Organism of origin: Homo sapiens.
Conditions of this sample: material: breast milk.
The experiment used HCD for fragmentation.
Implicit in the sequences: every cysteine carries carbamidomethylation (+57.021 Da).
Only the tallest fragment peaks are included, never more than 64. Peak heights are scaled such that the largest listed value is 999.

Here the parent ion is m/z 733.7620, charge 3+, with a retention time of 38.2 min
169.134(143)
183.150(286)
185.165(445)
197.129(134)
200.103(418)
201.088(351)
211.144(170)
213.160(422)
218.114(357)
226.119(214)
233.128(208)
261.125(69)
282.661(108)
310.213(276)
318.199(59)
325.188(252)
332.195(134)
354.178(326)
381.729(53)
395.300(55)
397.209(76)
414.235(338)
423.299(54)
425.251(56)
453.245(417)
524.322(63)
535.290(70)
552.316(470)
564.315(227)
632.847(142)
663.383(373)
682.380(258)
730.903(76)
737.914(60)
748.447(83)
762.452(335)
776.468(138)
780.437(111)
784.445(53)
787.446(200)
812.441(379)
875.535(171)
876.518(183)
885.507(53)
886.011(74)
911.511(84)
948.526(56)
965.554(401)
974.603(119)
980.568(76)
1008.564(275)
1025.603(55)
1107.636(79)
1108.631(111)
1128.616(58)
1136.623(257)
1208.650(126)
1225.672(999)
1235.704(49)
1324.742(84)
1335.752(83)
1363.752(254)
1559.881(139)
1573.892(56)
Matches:
#1 VLPIPQQVVPYPQRAVPVQA: 99%
Mods: none
Chemical formula: C103H167N27O26
Calculated monoisotopic mass: 2198.2576 Da
Explained intensity: 57%
Order not shown by the fragments: V1-L2, P5-Q7, P12-V16, P17-V18, Q19-A20
Marked peaks:
| m/z | ion |
|---|---|
| 218.114 | y2 |
| 414.235 | y4 |
| 965.554 | y9 |
| 1128.616 | y10 |
| 1225.672 | y11 |
| 1324.742 | y12 |
| 213.160 | b2 |
| 310.213 | b3 |
| 423.299 | b4 |
| 776.468 | b7 |
| 875.535 | b8 |
| 974.603 | b9 |
| 200.103 | y2-H2O |
| 201.088 | y2-NH3 |
| 397.209 | y4-NH3 |
| 948.526 | y9-NH3 |
| 1208.650 | y11-NH3 |
| 185.165 | a2 |
| 395.300 | a4 |
| 325.188 | internal-PVQ |
| 354.178 | internal-PQQ |
| 453.245 | internal-PQQV |
| 552.316 | internal-PQQVV |
| 564.315 | internal-PIPQQ |
| 663.383 | internal-PIPQQV |